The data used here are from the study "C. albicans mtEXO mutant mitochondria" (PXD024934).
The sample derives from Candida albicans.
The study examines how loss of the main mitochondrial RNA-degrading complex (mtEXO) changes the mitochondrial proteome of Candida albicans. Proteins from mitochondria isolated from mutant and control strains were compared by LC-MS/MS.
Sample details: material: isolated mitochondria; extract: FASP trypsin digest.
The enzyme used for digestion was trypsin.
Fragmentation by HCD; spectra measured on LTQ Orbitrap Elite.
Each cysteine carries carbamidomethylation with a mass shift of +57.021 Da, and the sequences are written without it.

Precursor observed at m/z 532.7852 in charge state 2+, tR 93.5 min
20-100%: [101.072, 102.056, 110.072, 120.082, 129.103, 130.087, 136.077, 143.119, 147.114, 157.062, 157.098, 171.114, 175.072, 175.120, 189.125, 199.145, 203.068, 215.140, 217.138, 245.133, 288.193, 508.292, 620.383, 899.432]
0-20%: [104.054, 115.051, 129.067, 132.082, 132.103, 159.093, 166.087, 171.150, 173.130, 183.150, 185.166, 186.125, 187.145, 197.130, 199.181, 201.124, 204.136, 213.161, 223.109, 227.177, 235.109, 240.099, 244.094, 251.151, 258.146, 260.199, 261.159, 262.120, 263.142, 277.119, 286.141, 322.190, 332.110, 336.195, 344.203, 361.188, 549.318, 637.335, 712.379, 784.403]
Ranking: {"SDELFNVIK": 0.99}
Precursor error: +0.8 ppm; Matched intensity: 25%; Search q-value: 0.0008; Protein: GTPase-activating protein GYP5 (GYP5, A0A1D8PIQ7); Organism: Candida albicans; Order taken from the database: S1-D2, F5-V7
Peak identities: 147.114 -> y1; 260.199 -> y2; 620.383 -> y5; 203.068 -> b2; 332.110 -> b3; 129.103 -> y1-H2O; 130.087 -> y1-NH3; 175.072 -> a2; 102.056 -> imm. E; 120.082 -> imm. F